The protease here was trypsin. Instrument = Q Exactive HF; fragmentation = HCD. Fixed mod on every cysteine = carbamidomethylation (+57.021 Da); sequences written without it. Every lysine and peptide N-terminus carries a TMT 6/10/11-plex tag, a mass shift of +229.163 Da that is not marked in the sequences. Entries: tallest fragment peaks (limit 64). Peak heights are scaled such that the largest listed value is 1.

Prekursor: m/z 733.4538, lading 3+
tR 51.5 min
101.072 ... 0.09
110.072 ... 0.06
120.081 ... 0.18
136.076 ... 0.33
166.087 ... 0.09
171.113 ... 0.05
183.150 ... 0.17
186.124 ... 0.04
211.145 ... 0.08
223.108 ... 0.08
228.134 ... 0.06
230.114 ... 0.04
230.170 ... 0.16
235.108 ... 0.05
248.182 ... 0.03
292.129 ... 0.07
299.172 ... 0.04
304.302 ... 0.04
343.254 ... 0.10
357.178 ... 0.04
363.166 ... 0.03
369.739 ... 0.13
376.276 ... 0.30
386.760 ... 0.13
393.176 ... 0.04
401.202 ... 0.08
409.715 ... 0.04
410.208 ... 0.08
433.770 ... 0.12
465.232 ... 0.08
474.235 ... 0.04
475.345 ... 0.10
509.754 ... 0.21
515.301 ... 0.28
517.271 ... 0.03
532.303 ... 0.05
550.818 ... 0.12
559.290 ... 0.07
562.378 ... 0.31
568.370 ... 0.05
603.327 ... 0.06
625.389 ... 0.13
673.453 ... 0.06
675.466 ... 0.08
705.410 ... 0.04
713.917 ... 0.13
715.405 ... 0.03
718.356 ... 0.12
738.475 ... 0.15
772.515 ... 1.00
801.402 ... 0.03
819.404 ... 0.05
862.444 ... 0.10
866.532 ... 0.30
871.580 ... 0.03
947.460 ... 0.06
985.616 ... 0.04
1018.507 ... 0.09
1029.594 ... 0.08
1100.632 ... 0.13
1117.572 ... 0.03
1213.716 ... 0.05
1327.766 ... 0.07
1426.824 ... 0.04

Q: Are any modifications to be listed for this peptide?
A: No modifications to list.

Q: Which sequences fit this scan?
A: LPQGLQYALNVPISVK [near certain, 99%]

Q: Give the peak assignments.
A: [(101.072, "imm. Q"), (136.076, "imm. Y"), (171.113, "internal GL"), (183.150, "internal PI-CO"), (211.145, "internal PI"), (228.134, "internal LN"), (230.170, "tag ion"), (235.108, "internal YA"), (292.129, "internal QY"), (299.172, "internal QGL"), (343.254, "b_1+"), (363.166, "internal QYA"), (376.276, "y_1+"), (386.760, "y_5++"), (475.345, "y_2+"), (562.378, "y_3+"), (568.370, "b_3+"), (625.389, "b_4+"), (675.466, "y_4+"), (738.475, "b_5+"), (772.515, "y_5+"), (866.532, "b_6+"), (871.580, "y_6+"), (1029.594, "b_7+"), (1100.632, "b_8+"), (1213.716, "b_9+"), (1327.766, "b_10+"), (1426.824, "b_11+")]

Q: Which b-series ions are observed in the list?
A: b1, b3, b4, b5, b6, b7, b8, b9, b10 and b11.